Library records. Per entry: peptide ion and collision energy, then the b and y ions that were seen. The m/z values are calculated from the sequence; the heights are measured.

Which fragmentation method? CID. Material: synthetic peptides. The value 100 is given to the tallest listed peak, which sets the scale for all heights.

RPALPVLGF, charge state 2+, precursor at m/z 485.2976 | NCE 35
166.0863	27	y1
223.1077	59	y2
254.1611	3	b2
268.1712	2	b5^2
317.7054	2	b6^2
325.1983	1	b3
336.1918	32	y3
374.2474	24	b7^2
402.7581	86	b8^2
438.2823	46	b4
532.3130	40	y5
634.4035	71	b6
645.3970	1	y6
716.4341	1	y7
747.4875	100	b7
804.5090	44	b8

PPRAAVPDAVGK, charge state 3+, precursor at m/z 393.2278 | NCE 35
147.1128	2	y1
204.1343	6	y2
247.1477	9	b5^2
293.6634	100	y6^2
296.6819	65	b6^2
303.2027	2	y3
343.1976	1	y7^2
345.2083	7	b7^2
374.2398	16	y4
378.7162	3	y8^2
402.7218	11	b8^2
438.2403	12	b9^2
487.7745	4	b10^2
489.2667	9	y5
492.2853	1	y10^2
493.2881	12	b5
516.2853	3	b11^2
540.8116	42	y11^2
586.3195	58	y6
592.3566	47	b6
875.4734	2	b9

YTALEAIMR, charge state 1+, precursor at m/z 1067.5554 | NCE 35
336.1554	2	b3
419.2435	7	y3
449.2395	11	b4
490.2806	100	y4
578.2820	7	b5
619.3232	4	y5
649.3192	33	b6
732.4073	9	y6
762.4033	24	b7
803.4444	11	y7
893.4437	11	b8
904.4921	5	y8

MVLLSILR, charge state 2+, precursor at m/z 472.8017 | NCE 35
175.1190	3	y1
231.1162	37	b2
288.2030	3	y2
344.2002	20	b3
357.7473	6	y6^2
401.2871	8	y3
407.2815	1	y7^2
457.2843	17	b4
488.3191	40	y4
544.3163	4	b5
601.4032	31	y5
657.4004	1	b6
714.4872	100	y6
770.4844	4	b7
813.5557	6	y7

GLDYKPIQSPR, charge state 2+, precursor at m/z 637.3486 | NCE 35
286.1397	10	b3
289.1526	1	b5^2
349.2032	1	y6^2
359.2037	3	y3
413.2507	5	y7^2
449.2031	6	b4
487.2623	3	y4
494.7823	26	y8^2
552.2958	11	y9^2
600.3464	4	y5
608.8379	8	y10^2
697.3992	100	y6
787.4349	4	b7
825.4941	11	y7
915.4935	2	b8
988.5574	2	y8
1002.5255	1	b9
1103.5844	2	y9